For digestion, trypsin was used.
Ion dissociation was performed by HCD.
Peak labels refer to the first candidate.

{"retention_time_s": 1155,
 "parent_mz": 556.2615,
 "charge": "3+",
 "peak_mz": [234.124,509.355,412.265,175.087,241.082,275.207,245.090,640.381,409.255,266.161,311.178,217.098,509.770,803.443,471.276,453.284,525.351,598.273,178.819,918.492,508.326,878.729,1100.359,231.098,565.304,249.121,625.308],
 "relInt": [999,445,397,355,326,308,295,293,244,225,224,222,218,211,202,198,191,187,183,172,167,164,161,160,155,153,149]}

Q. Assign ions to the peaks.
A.
275.21  y2
412.27  y3
525.35  y4
640.38  y5
803.44  y6
509.77  y8++
508.33  y4-NH3
245.09  b2-NH3
234.12  a2
231.10  int(ET)
266.16  int(HK)

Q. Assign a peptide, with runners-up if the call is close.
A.
1. NFEEETNYDIHKK	near certain